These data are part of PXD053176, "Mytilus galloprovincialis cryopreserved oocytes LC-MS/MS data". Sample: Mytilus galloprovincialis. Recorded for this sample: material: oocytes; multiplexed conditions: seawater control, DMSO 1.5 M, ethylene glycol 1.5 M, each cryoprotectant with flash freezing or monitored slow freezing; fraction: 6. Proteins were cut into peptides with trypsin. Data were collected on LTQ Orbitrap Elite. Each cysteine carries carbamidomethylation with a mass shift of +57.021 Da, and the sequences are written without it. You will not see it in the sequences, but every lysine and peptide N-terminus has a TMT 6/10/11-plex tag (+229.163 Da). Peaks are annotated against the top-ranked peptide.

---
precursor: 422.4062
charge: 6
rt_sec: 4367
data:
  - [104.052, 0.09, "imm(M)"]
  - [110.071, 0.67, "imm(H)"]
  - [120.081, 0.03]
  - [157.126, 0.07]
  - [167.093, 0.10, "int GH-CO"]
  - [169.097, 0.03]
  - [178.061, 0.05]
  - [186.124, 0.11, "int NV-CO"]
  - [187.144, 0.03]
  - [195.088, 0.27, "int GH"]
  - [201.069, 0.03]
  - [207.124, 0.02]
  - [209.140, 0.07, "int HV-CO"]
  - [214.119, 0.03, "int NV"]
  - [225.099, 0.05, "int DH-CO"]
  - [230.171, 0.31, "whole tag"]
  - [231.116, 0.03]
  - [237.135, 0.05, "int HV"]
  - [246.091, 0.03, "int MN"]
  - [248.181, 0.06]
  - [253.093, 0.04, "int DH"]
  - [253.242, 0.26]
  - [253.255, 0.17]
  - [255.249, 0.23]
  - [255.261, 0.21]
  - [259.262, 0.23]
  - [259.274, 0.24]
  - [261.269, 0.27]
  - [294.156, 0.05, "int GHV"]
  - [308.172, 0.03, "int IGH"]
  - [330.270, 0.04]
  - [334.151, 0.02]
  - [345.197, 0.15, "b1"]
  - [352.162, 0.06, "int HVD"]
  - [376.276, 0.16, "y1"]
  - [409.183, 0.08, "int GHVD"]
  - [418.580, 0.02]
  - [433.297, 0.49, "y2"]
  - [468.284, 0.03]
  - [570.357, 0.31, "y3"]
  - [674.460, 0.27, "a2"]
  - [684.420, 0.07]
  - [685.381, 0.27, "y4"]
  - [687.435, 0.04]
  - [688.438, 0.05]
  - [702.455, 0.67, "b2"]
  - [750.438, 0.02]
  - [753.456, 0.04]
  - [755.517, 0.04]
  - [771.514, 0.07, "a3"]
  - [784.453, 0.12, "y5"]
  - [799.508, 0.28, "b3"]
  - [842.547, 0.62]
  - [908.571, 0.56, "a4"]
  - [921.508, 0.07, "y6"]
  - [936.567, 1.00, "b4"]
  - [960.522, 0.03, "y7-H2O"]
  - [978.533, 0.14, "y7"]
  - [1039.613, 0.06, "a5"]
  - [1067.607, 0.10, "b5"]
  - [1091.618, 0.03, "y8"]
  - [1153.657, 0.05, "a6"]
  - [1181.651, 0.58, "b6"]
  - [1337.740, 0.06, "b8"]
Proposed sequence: DKPHMNVGTIGHVDHGK
Conf.: confident
Elemental formula: C102[13C]12H184N29[15N]3O30S
Calculated mass: 2528.3890 Da
Mass error: +1.8 ppm
Intensity explained: 72%
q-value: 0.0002
Protein match: Elongation factor Tu, mitochondrial (MGAL_10B052720, A0A8B6EGY0)
Location: 49-65
Observed mass: 2528.394 Da
Stretches of unproven order: V7-G8